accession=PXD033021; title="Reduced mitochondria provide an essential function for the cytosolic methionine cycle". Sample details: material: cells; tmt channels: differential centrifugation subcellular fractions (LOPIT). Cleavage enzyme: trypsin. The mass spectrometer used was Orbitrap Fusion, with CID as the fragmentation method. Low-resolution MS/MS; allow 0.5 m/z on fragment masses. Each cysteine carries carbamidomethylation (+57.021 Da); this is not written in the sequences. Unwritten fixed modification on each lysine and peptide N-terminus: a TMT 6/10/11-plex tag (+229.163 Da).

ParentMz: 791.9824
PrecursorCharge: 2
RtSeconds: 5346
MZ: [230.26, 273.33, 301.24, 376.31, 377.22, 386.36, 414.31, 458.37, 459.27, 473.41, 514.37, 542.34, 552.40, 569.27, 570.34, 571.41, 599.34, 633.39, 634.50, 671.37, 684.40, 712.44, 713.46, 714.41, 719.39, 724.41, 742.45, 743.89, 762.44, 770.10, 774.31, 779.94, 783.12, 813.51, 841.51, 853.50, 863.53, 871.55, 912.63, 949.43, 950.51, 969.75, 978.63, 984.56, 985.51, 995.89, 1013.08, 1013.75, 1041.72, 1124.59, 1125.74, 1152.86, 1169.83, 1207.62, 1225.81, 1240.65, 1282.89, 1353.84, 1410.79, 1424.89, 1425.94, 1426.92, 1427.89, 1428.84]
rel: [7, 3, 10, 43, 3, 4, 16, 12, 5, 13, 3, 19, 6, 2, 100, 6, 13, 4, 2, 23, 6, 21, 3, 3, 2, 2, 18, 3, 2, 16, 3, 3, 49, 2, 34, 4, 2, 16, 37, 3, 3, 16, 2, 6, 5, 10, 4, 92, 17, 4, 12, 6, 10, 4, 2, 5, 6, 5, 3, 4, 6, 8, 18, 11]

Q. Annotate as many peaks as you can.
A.
ion	m/z
y1 +K	376.31
y2 +P	473.41
y3 +P	570.34
y4 +T	671.37
y5 +A	742.45
y6 +E	871.55
y7 +L	984.56
y8 +G	1041.72
y9 +Q	1169.83
y10 +I	1282.89
b1 +A	301.24
b2 +I	414.31
b3 +Q	542.34
b4 +G	599.34
b5 +L	712.44
b6 +E	841.51
b7 +A	912.63
b8 +T	1013.75
b10 +PP	1207.62
y3-H2O	552.40
y5-H2O	724.41
y6-H2O	853.50
a1	273.33
a2	386.36
a3	514.37
a5	684.40
a6	813.51
p-H2O^2	783.12
y1 13C	377.22
b5 13C	713.46

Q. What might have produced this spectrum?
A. AIQGLEATPPK, very strong